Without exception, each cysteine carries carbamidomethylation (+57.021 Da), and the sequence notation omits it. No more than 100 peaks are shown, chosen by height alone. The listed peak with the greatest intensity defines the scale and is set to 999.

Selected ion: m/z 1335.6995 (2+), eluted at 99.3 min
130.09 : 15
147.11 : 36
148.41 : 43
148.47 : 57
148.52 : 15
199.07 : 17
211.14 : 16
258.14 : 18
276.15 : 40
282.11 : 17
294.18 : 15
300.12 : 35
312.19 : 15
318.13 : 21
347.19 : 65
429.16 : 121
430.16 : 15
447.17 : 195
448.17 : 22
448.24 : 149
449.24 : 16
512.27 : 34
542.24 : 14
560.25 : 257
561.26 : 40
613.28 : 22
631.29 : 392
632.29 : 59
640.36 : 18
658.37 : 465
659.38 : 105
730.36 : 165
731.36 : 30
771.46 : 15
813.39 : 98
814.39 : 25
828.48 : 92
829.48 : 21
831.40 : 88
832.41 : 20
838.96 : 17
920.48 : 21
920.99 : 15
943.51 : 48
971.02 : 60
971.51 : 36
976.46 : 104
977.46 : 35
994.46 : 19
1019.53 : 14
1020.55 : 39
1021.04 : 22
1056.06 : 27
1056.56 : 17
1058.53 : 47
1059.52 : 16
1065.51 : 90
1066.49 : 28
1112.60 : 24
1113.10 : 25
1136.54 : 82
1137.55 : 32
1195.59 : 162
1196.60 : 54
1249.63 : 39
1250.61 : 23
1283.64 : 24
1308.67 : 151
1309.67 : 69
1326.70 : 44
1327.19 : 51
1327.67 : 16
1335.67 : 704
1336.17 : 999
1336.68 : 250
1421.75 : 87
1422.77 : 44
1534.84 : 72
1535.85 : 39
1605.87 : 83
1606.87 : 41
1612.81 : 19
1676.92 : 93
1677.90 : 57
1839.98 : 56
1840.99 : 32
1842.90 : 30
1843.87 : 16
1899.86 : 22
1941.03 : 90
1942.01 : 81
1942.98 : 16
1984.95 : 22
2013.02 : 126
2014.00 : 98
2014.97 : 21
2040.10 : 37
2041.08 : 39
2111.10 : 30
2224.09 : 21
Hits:
#1 (ac)-STSELAVTYAALILHDDGIPITAEK | 98%
Modified residues: acetylation on the N-terminus
Elemental formula: C119H192N28O41
Monoisotopic mass: 2669.3800 Da
Precursor mass error: +1.7 ppm
Intensity explained: 65%
Backbone bonds with an ion: 21 of 24
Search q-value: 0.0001
Order not shown by the fragments: S1-S3, P20-I21
Marked peaks:
mz,ion
130.09,y1-NH3
147.11,y1
211.14,int. IP
258.14,y2-H2O
276.15,y2
294.18,int. PIT-H2O
300.12,b3-H2O
312.19,int. PIT
318.13,b3
347.19,y3
429.16,b4-H2O
430.16,b4-H2O 13C
447.17,b4
448.17,b4 13C
448.24,y4
449.24,y4 13C
512.27,int. PITAE
542.24,b5-H2O
560.25,b5
561.26,b5 13C
613.28,b6-H2O
631.29,b6
632.29,b6 13C
640.36,y6-H2O
658.37,y6
659.38,y6 13C
730.36,b7
731.36,b7 13C
771.46,y7
813.39,b8-H2O
814.39,b8-H2O 13C
828.48,y8
829.48,y8 13C
831.40,b8
832.41,b8 13C
838.96,y16(2+)
920.48,y17(2+)
920.99,y17(2+) 13C
943.51,y9
971.02,y18(2+)
971.51,y18(2+) 13C
976.46,b9-H2O
977.46,b9-H2O 13C
994.46,b9
1020.55,y19(2+)
1021.04,y19(2+) 13C
1056.06,y20(2+)
1056.56,y20(2+) 13C
1058.53,y10
1065.51,b10
1112.60,y21(2+)
1113.10,y21(2+) 13C
1136.54,b11
1137.55,b11 13C
1195.59,y11
1196.60,y11 13C
1249.63,b12
1308.67,y12
1309.67,y12 13C
1327.19,precursor-NH3(2+)
1421.75,y13
1422.77,y13 13C
1534.84,y14
1535.85,y14 13C
1605.87,y15
1606.87,y15 13C
1676.92,y16
1839.98,y17
1840.99,y17 13C
1842.90,b17
1941.03,y18
2013.02,b19
2040.10,y19
2111.10,y20

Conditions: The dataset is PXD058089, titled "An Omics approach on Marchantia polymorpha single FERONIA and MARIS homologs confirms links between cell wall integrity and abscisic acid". The sample was taken from Marchantia polymorpha. Cleaved with trypsin. Spectra were acquired by HCD fragmentation; the instrument was Q Exactive Plus.